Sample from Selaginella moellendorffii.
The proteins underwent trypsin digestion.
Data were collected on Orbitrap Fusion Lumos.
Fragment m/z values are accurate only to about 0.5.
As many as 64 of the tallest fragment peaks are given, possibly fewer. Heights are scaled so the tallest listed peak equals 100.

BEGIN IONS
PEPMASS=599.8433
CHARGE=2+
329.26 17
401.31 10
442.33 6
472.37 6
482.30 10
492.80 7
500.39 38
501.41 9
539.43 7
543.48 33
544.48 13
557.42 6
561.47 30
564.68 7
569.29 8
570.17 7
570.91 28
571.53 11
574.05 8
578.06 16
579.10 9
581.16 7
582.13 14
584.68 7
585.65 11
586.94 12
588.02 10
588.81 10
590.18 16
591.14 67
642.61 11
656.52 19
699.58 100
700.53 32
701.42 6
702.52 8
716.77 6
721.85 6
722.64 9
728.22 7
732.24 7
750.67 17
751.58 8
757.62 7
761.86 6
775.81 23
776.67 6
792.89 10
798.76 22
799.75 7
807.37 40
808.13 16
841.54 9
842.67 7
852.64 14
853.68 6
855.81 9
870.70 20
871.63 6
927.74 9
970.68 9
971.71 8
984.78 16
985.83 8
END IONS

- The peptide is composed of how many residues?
  It contains 12 residues.

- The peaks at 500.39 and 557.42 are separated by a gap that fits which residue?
  A difference of 57.03 is observed; it matches glycine (G), residue mass 57.02.

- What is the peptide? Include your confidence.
  - LTDAVGVTLGPR [99%]

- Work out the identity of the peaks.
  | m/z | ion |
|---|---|
| 329.26 | y3 |
| 401.31 | b4 |
| 442.33 | y4 |
| 472.37 | a5 |
| 482.30 | b5-H2O |
| 500.39 | b5 |
| 501.41 | b5 iso1 |
| 539.43 | b6-H2O |
| 543.48 | y5 |
| 544.48 | y5 iso1 |
| 557.42 | b6 |
| 591.14 | p-H2O++ |
| 642.61 | y6 |
| 656.52 | b7 |
| 699.58 | y7 |
| 700.53 | y7 iso1 |
| 757.62 | b8 |
| 798.76 | y8 |
| 799.75 | y8 iso1 |
| 852.64 | b9-H2O or y9-NH3 |
| 870.70 | b9 |
| 871.63 | b9 iso1 |
| 927.74 | b10 |
| 984.78 | y10 |
| 985.83 | y10 iso1 |

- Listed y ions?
  y3, y4, y5, y6, y7, y8 and y10.